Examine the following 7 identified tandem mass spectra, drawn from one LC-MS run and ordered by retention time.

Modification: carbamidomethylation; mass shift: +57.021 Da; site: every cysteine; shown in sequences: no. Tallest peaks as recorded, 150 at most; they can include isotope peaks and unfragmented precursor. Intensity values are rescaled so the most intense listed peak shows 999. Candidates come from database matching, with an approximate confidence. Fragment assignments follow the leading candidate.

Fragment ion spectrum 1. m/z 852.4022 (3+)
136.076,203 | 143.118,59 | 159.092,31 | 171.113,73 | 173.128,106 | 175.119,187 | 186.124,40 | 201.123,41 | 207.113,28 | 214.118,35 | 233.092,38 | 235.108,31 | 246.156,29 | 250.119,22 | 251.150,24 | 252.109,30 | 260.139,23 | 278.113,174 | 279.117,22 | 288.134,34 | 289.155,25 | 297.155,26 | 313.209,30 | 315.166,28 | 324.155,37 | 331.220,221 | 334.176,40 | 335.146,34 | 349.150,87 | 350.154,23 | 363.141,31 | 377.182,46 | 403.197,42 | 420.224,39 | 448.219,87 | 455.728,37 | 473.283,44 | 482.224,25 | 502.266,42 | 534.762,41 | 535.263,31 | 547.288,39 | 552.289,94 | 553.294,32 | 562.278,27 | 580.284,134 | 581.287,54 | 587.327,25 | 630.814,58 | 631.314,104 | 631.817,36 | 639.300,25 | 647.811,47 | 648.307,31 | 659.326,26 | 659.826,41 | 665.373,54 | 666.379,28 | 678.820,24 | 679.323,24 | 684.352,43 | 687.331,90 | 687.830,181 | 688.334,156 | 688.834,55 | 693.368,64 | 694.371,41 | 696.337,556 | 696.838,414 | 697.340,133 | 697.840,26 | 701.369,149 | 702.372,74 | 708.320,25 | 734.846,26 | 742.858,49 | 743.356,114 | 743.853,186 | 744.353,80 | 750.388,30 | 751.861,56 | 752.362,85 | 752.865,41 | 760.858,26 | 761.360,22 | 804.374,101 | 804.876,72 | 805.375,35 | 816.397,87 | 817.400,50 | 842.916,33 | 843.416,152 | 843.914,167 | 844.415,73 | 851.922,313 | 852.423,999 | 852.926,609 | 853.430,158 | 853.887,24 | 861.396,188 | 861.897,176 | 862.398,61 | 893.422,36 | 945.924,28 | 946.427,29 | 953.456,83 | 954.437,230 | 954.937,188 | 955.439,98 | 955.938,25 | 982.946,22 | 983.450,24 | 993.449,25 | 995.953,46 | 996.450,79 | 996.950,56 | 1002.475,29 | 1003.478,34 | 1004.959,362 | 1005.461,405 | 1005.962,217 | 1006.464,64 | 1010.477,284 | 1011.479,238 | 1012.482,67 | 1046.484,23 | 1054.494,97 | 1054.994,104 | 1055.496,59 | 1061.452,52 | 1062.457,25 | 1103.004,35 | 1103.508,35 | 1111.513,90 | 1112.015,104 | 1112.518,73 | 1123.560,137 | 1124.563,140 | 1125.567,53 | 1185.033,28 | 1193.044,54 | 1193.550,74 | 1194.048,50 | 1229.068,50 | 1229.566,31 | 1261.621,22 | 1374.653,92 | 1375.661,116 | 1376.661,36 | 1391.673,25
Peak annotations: imm. Y 136.08, a2 143.12, imm. W 159.09, b2 171.11, internal-VT-CO 173.13, y1 175.12, internal-NV-CO 186.12, internal-VT 201.12, internal-AY-CO 207.11, internal-NV 214.12, internal-AY 235.11, internal-YN-CO 250.12, internal-TW-CO 260.14, internal-YN 278.11, internal-YN M+1 279.12, internal-TW 288.13, internal-NVT-H2O 297.16, y2-H2O 313.21, internal-NVT 315.17, internal-EPP 324.16, y2 331.22, b3 334.18, internal-AYN 349.15, internal-AYN M+1 350.15, internal-YNV 377.18, a4 420.22, b4 448.22, y7 2+ 455.73, internal-PPESA 482.22, y9 2+ 534.76, y9 2+ M+1 535.26, b5 547.29, b6-NH3 631.31, y11-NH3 2+ 639.30, y11 2+ 647.81, y11 2+ M+1 648.31, y5 684.35, y12-H2O 2+ 687.33, y12-NH3 2+ 687.83, y12-NH3 2+ M+1 688.33, y12-NH3 2+ M+2 688.83, y12 2+ 696.34, y12 2+ M+1 696.84, y12 2+ M+2 697.34, y12 2+ M+3 697.84, y13 2+ 760.86, y13 2+ M+1 761.36, y14 2+ 804.37, y14 2+ M+1 804.88, y14 2+ M+2 805.38, b7-H2O 816.40, b7-H2O M+1 817.40, y15 2+ 861.40, y15 2+ M+1 861.90, y15 2+ M+2 862.40, y7-NH3 893.42, y16-NH3 2+ 945.92, y16-NH3 2+ M+1 946.43, y16 2+ 954.44, y16 2+ M+1 954.94, y16 2+ M+2 955.44, y16 2+ M+3 955.94, b18-H2O 2+ 995.95, b18-NH3 2+ 996.45, b18-NH3 2+ M+1 996.95, b18 2+ 1004.96, b18 2+ M+1 1005.46, b18 2+ M+2 1005.96, b18 2+ M+3 1006.46, y18 2+ 1054.49, y18 2+ M+1 1054.99, y18 2+ M+2 1055.50, y19-NH3 2+ 1103.00, y19-NH3 2+ M+1 1103.51, y19 2+ 1111.51, y19 2+ M+1 1112.02, y19 2+ M+2 1112.52, y20 2+ 1193.04, y20 2+ M+1 1193.55, y20 2+ M+2 1194.05, y12 1391.67
Top hit: VAYNVTWNSEPPESAPEHTDRR
Estimated probability: 0.99
Mods: none | Calculated mass: 2554.1837 Da | Backbone bonds with an ion: 16 of 21 | Protein's organism: Escherichia coli

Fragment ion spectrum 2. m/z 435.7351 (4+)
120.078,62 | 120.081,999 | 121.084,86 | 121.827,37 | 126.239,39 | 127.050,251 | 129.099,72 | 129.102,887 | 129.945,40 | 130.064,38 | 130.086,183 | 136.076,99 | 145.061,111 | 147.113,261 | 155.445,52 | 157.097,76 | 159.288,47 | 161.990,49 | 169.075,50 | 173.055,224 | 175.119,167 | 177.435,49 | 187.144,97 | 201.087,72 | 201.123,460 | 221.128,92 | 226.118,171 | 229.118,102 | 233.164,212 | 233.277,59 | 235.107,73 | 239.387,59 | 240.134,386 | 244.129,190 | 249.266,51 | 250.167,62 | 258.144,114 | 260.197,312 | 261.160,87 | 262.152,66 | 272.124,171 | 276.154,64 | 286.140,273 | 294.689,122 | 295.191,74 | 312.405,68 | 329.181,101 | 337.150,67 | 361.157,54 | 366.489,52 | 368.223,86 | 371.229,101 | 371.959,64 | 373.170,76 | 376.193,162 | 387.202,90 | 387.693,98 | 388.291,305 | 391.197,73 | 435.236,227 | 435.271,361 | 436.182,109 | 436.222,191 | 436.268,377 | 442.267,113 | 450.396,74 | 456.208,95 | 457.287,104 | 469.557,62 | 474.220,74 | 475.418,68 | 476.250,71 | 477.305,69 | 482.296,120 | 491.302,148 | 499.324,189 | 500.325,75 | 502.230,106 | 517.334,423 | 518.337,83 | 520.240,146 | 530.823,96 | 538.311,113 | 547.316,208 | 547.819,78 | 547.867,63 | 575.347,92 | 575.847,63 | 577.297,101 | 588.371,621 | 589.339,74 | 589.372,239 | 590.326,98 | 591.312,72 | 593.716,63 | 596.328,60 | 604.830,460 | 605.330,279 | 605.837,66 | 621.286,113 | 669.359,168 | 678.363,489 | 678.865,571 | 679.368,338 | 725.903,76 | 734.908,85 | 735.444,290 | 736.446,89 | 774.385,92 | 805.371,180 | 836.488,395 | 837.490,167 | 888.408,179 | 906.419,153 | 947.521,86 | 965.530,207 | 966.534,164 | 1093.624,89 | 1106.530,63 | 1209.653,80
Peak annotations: imm. F 120.08, imm. F M+1 121.08, a2 129.10, y1-NH3 130.09, internal-GD-CO 145.06, y1 147.11, b2 157.10, internal-GD 173.06, internal-AE 201.09, internal-DL-CO 201.12, internal-DL 229.12, internal-LF-CO 233.16, internal-KE-H2O 240.13, a3 244.13, y4-H2O 2+ 250.17, internal-KE 258.14, y2 260.20, internal-LF 261.16, b3 272.12, internal-GDL 286.14, y5 2+ 294.69, y5 2+ M+1 295.19, internal-AEK 329.18, y6 2+ 368.22, internal-EKL 371.23, internal-DKE 373.17, y3 388.29, internal-FDK 391.20, internal-AEKL 442.27, internal-DKET 474.22, internal-FAEK 476.25, y4-H2O 499.32, y4-H2O M+1 500.33, y4 517.33, y4 M+1 518.34, internal-FDKE 520.24, y9-H2O 2+ 538.31, y9 2+ 547.32, y9 2+ M+1 547.82, y5 588.37, y5 M+1 589.37, y10 2+ 604.83, y10 2+ M+1 605.33, y10 2+ M+2 605.84, y11-H2O 2+ 669.36, y11 2+ 678.36, y11 2+ M+1 678.87, y11 2+ M+2 679.37, y12-H2O 2+ 725.90, y12 2+ 734.91, y6 735.44, y6 M+1 736.45, y7 836.49, y7 M+1 837.49, y8-H2O 947.52, y8 965.53, y8 M+1 966.53, y9 1093.62
Top hit: VGDLFDKETFAEKLK
Estimated probability: 0.99
Mods: none | Calculated mass: 1738.9142 Da | Backbone bonds with an ion: 13 of 14 | Protein's organism: Escherichia coli

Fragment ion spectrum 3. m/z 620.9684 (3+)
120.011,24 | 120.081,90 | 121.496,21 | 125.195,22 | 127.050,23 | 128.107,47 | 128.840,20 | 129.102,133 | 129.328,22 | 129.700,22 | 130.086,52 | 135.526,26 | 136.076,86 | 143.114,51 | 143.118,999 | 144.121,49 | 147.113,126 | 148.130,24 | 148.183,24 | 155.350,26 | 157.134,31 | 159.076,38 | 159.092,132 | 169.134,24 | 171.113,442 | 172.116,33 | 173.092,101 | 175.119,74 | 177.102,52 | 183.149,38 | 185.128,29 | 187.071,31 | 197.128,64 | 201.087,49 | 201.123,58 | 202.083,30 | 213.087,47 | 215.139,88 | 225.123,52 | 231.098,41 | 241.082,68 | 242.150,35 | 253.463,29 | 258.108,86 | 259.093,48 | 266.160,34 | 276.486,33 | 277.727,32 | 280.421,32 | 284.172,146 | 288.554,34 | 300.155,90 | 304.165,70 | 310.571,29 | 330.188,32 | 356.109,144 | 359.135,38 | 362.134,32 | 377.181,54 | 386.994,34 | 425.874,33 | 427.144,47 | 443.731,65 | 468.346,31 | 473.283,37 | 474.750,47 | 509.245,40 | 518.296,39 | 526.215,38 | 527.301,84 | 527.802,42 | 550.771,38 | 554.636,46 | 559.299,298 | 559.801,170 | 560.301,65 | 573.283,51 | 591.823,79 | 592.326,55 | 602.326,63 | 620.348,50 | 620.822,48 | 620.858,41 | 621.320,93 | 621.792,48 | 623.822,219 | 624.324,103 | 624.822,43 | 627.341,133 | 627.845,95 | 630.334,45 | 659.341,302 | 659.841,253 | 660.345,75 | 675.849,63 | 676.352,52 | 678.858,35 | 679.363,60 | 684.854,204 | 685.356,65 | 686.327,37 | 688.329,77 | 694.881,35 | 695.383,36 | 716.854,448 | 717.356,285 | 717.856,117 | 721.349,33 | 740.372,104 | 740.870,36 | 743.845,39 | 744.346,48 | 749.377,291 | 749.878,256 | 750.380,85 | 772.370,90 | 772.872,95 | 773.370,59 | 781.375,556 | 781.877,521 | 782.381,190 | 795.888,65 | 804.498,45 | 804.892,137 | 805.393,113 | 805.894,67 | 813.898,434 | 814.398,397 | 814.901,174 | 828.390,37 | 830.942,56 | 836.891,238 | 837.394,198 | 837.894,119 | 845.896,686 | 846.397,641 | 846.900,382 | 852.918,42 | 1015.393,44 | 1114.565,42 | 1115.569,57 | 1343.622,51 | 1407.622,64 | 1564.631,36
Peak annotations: imm. F 120.08, y1-H2O 129.10, y1-NH3 130.09, a2 143.12, a2 M+1 144.12, y1 147.11, internal-DA-CO 159.08, b2 171.11, b2 M+1 172.12, internal-AE-CO 173.09, internal-DA 187.07, internal-AE 201.09, internal-EE-CO 231.10, internal-EE-H2O 241.08, internal-AEG 258.11, internal-EE 259.09, y2-H2O 266.16, y2 284.17, b3 300.16, b5-H2O 526.22, y10-CH4SO 2+ 527.30, y10-CH4SO 2+ M+1 527.80, y10 2+ 559.30, y10 2+ M+1 559.80, y10 2+ M+2 560.30, y5 573.28, y11-CH4SO 2+ 591.82, y11-CH4SO 2+ M+1 592.33, y11 2+ 623.82, y11 2+ M+1 624.32, y11 2+ M+2 624.82, y12-CH4SO 2+ 627.34, y12-CH4SO 2+ M+1 627.85, y12 2+ 659.34, y12 2+ M+1 659.84, y12 2+ M+2 660.35, y13-CH4SO 2+ 684.85, y13-CH4SO 2+ M+1 685.36, y13 2+ 716.85, y13 2+ M+1 717.36, y13 2+ M+2 717.86, y14-CH4SO 2+ 749.38, y14-CH4SO 2+ M+1 749.88, y14-CH4SO 2+ M+2 750.38, y14-H2O 2+ 772.37, y14-H2O 2+ M+1 772.87, y14-H2O 2+ M+2 773.37, y14 2+ 781.38, y14 2+ M+1 781.88, y14 2+ M+2 782.38, y15-CH4SO 2+ 813.90, y15-CH4SO 2+ M+1 814.40, y15-CH4SO 2+ M+2 814.90, y15-H2O 2+ 836.89, y15-H2O 2+ M+1 837.39, y15-H2O 2+ M+2 837.89, y15 2+ 845.90, y15 2+ M+1 846.40, y15 2+ M+2 846.90
Top hit: GLEEDAEGLRAFAAM[Oxidation]HK
Estimated probability: 0.99
Mods: oxidation on M15 | Calculated mass: 1859.8836 Da | Backbone bonds with an ion: 9 of 16 | Protein's organism: Escherichia coli

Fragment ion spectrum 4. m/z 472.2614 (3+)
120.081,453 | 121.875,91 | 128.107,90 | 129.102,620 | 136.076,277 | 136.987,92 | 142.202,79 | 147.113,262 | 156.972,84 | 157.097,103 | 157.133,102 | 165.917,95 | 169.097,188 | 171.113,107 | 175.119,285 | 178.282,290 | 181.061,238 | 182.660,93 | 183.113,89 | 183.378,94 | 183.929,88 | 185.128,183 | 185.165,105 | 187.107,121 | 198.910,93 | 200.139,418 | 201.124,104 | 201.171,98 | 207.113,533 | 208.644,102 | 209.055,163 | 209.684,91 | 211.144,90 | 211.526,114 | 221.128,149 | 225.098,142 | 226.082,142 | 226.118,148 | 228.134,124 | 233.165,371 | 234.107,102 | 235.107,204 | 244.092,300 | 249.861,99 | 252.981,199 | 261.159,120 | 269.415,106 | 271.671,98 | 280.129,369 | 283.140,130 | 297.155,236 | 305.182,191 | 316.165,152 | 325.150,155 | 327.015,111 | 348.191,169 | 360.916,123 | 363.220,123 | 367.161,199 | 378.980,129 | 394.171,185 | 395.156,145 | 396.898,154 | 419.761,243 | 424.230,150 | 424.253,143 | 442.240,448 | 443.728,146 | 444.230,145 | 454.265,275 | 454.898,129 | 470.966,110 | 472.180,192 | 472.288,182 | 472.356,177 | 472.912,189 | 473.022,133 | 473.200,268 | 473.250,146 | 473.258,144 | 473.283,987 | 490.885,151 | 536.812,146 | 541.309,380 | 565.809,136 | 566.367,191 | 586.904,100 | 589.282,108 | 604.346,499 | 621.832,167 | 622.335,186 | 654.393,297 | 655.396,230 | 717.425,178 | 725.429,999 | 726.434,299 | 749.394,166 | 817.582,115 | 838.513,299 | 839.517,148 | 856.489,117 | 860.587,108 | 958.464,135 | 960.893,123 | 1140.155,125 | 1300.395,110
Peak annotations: imm. F 120.08, y1-H2O 129.10, y1 147.11, y2-H2O 200.14, y2-NH3 201.12, b2-H2O 226.08, b2 244.09, y3 305.18, b3-H2O 325.15, internal-SFI 348.19, y7 2+ 363.22, y8 2+ 419.76, y4-H2O 424.23, y4 442.24, y10 2+ 536.81, y5 541.31, y6 654.39, y6 M+1 655.40, y7 725.43, y7 M+1 726.43, y8 838.51, y8 M+1 839.52
Top hit: ENVSFIALVHSAK
Estimated probability: 0.99
Mods: none | Calculated mass: 1413.7616 Da | Backbone bonds with an ion: 9 of 12 | Protein's organism: Escherichia coli

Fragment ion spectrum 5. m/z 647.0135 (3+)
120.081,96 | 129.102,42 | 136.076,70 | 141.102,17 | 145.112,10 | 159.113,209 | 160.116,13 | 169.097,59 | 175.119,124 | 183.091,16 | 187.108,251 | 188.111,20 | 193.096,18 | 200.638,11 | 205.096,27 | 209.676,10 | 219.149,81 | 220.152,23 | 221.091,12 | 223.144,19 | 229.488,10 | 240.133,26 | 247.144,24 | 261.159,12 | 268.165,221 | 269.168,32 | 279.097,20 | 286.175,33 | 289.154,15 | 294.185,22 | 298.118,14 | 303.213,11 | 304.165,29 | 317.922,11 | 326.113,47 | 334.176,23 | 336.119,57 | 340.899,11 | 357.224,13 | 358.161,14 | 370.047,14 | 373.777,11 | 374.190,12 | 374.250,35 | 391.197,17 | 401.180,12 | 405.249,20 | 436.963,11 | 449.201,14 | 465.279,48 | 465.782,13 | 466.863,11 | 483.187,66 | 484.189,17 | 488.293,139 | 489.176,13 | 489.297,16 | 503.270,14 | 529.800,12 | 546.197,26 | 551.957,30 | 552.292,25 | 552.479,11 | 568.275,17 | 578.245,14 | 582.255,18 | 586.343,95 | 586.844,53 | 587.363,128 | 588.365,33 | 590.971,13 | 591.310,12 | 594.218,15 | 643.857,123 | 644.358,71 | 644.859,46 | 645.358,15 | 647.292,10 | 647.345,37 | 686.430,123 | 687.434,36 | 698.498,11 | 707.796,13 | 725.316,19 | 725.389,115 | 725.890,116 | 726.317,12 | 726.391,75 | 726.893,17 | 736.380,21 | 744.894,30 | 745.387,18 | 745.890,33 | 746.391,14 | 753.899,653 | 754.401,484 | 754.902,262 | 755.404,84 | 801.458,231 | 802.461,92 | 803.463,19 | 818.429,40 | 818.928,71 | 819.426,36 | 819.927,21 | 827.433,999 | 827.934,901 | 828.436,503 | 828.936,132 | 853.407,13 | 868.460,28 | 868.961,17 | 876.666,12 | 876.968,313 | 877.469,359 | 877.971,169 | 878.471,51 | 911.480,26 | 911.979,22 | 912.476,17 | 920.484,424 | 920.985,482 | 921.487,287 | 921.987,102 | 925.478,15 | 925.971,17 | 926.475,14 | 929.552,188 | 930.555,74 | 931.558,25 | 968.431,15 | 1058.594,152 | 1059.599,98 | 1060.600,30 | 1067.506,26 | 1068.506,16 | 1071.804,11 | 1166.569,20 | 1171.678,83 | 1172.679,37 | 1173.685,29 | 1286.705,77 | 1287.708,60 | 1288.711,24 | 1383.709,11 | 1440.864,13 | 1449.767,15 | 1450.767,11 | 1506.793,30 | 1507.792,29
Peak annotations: imm. F 120.08, imm. Y 136.08, a2 159.11, a2 M+1 160.12, b2-H2O 169.10, y1 175.12, b2 187.11, b2 M+1 188.11, internal-GY-CO 193.10, internal-FG 205.10, internal-VF-CO 219.15, internal-VF-CO M+1 220.15, internal-GY 221.09, internal-VF 247.14, b3-H2O 268.17, b3-H2O M+1 269.17, internal-YD 279.10, b3 286.18, y5 2+ 294.19, y2 303.21, internal-VFG 304.17, internal-SVF 334.18, internal-GYD 336.12, y3-NH3 357.22, internal-DLE 358.16, y3 374.25, internal-SVFG 391.20, internal-GYDL 449.20, y8 2+ 465.28, y8 2+ M+1 465.78, internal-FGYD 483.19, internal-FGYD M+1 484.19, y4 488.29, y4 M+1 489.30, y9 2+ 529.80, y14 3+ 551.96, y14 3+ M+1 552.29, y10 2+ 586.34, y10 2+ M+1 586.84, y5 587.36, y5 M+1 588.37, y11 2+ 643.86, y11 2+ M+1 644.36, y11 2+ M+2 644.86, y11 2+ M+3 645.36, y6 686.43, y6 M+1 687.43, y12 2+ 725.39, y12 2+ M+1 725.89, y12 2+ M+2 726.39, y12 2+ M+3 726.89, y13-H2O 2+ 744.89, y13 2+ 753.90, y13 2+ M+1 754.40, y13 2+ M+2 754.90, y13 2+ M+3 755.40, y7 801.46, y7 M+1 802.46, y7 M+2 803.46, y14-H2O 2+ 818.43, y14-H2O 2+ M+1 818.93, y14-H2O 2+ M+2 819.43, y14-H2O 2+ M+3 819.93, y14 2+ 827.43, y14 2+ M+1 827.93, y14 2+ M+2 828.44, y14 2+ M+3 828.94, y15-NH3 2+ 868.46, y15-NH3 2+ M+1 868.96, y15 2+ 876.97, y15 2+ M+1 877.47, y15 2+ M+2 877.97, y15 2+ M+3 878.47, y16-H2O 2+ 911.48, y16-H2O 2+ M+1 911.98, y16-H2O 2+ M+2 912.48, y16 2+ 920.48, y16 2+ M+1 920.99, y16 2+ M+2 921.49, y16 2+ M+3 921.99, y8 929.55, y8 M+1 930.56, y8 M+2 931.56, y9 1058.59, y9 M+1 1059.60, y9 M+2 1060.60, y10 1171.68, y10 M+1 1172.68, y10 M+2 1173.69, y11 1286.71, y11 M+1 1287.71, y11 M+2 1288.71, y12 1449.77, y12 M+1 1450.77, y13 1506.79, y13 M+1 1507.79
Top hit: VSVFGYDLEKDVVNAKR
Estimated probability: 0.99
Mods: none | Calculated mass: 1938.0211 Da | Backbone bonds with an ion: 16 of 16 | Protein's organism: Escherichia coli

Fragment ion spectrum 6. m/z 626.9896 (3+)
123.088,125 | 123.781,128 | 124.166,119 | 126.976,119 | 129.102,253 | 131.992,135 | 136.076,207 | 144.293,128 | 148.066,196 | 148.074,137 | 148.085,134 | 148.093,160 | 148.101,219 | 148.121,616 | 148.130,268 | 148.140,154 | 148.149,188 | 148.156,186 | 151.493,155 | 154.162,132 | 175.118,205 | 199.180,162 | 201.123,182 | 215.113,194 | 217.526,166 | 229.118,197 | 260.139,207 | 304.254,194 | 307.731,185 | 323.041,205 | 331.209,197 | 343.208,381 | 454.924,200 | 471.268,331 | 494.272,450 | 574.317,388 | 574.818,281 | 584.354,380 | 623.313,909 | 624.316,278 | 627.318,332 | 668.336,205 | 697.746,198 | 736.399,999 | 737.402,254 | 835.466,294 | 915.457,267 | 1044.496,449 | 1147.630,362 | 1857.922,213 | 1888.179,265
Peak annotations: imm. Y 136.08, y1 175.12, y2-NH3 215.11, y3 331.21, y4 494.27, y5 623.31, y5 M+1 624.32, y6 736.40, y6 M+1 737.40, y7 835.47, b10 915.46, b11 1044.50
Top hit: AANKGDSLASEVIEYVGR
Estimated probability: 0.90
Mods: none | Calculated mass: 1877.9483 Da | Backbone bonds with an ion: 7 of 17 | Protein's organism: Escherichia coli

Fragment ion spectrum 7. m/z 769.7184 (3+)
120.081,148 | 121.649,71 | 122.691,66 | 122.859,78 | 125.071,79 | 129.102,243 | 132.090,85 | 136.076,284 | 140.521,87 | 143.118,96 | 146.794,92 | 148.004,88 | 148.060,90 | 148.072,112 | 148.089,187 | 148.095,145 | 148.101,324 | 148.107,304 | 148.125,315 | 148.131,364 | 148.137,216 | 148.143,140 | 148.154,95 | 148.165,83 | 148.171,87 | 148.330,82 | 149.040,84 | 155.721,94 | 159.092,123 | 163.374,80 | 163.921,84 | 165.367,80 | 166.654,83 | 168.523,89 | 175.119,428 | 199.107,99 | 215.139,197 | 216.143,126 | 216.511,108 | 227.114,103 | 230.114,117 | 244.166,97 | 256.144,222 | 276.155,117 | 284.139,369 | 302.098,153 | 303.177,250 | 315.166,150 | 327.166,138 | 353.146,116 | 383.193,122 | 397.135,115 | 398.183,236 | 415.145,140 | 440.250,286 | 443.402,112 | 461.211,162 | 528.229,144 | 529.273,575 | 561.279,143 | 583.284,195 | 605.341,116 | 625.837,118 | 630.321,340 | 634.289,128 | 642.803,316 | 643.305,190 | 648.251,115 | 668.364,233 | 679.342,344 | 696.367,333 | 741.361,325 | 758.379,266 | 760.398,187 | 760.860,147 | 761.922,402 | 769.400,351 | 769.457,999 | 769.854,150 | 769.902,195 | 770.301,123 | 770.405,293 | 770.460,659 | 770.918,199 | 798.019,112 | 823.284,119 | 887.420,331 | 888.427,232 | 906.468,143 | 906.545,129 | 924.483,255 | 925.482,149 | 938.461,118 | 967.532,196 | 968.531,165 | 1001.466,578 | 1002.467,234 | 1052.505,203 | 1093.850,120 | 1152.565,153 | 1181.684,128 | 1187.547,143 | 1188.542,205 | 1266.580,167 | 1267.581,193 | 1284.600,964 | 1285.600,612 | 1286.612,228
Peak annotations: imm. W 159.09, y1 175.12, y2 303.18, internal-QPT 327.17, internal-PWN 398.18, internal-PTQL 440.25, y4 529.27, b5 583.28, y5 630.32, y10-NH3 2+ 634.29, y10 2+ 642.80, y10 2+ M+1 643.31, internal-PTQLVE 668.36, b6-NH3 679.34, b6 696.37, y6-NH3 741.36, y6 758.38, y7 887.42, y7 M+1 888.43, b8-H2O 906.47, b8 924.48, b8 M+1 925.48, y8 1001.47, y8 M+1 1002.47, y9 1187.55, y9 M+1 1188.54, y10-H2O 1266.58, y10-NH3 1267.58, y10 1284.60, y10 M+1 1285.60, y10 M+2 1286.61
Top hit: QQPTQLVEVPWNEQTPEQR
Estimated probability: 0.99
Mods: none | Calculated mass: 2306.1291 Da | Backbone bonds with an ion: 12 of 18 | Protein's organism: Escherichia coli

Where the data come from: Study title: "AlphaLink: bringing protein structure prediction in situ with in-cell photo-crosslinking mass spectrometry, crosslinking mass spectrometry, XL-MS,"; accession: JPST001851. The analysed material came from Escherichia coli. Escherichia coli K12 cells were grown with the photo-reactive amino acid photo-leucine and UV crosslinked in vivo; the membrane fraction was digested and crosslinked peptides enriched by strong cation exchange and size-exclusion chromatography. The crosslinks serve as distance restraints for AlphaLink, a modified AlphaFold2 that integrates experimental contacts into structure prediction. Recorded for this sample: run type: fraction series; strain: K12; material: cells; treatment: photo-leucine labelling and in-cell UV crosslinking; dose: 0.75 mM photo-leucine; time: 22 h growth; medium: M9 minimal medium with 0.2% glucose; extract: membrane fraction, crosslinked peptides enriched by SCX and SEC; fraction: SCX20_SEC10. Cleavage enzyme: trypsin. Measured on Orbitrap Fusion Lumos.